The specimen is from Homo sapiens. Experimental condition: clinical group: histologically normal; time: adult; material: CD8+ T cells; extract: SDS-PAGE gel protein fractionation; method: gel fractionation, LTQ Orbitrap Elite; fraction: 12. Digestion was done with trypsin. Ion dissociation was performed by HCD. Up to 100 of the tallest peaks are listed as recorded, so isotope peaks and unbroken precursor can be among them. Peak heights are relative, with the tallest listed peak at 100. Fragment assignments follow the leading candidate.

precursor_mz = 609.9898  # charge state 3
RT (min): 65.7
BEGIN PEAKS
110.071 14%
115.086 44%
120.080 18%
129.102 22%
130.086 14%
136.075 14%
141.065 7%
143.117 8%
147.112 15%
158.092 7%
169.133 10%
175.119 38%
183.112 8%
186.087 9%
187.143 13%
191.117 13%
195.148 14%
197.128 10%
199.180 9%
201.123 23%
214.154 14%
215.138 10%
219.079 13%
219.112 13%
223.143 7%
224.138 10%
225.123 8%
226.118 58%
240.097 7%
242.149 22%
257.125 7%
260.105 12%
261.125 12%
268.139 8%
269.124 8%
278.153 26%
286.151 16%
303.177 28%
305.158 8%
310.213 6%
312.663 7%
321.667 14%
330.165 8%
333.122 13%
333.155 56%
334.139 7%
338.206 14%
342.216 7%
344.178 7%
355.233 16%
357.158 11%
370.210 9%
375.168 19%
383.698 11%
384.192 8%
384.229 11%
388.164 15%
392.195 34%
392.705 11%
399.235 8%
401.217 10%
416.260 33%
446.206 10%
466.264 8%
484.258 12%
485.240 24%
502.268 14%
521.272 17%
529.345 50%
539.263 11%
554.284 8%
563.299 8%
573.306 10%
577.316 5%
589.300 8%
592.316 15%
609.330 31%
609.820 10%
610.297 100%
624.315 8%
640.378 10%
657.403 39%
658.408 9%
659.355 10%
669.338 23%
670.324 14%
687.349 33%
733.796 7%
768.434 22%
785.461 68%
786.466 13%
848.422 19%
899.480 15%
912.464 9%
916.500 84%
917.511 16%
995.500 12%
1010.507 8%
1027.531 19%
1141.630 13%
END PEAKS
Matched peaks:
y1-NH3 158.092
y1 175.119
internal AN 186.087
a2 214.154
internal M(+15.99)A 219.079
b2-H2O 224.138
b2-NH3 225.123
internal PQ 226.118
b2 242.149
internal QQ 257.125
internal QM 260.105
internal IM(+15.99) 261.125
y2-NH3 286.151
y2 303.177
internal M(+15.99)AN 333.122
b3-NH3 338.206
b3 355.233
internal PQM 357.158
internal QQL 370.210
internal QMQ 388.164
y3-NH3 399.235
y3 416.260
internal IM(+15.99)AN 446.206
b4-H2O 484.258
b4-NH3 485.240
b4 502.268
y4 529.345
b5 573.306
y5-NH3 640.378
y5 657.403
y5 isotope 658.408
a6 659.355
b6-H2O 669.338
b6-NH3 670.324
b6 687.349
y6-NH3 768.434
y6 785.461
y6 isotope 786.466
y7-NH3 899.480
b8 912.464
y7 916.500
y7 isotope 917.511
y8-NH3 1027.531
Ranking:
#1 QLIM(+15.99)ANPQMQQLIQR, probability 0.99
Precursor error: -1.1 ppm
Residues the ladder does not order: Q1-L2, P7-Q8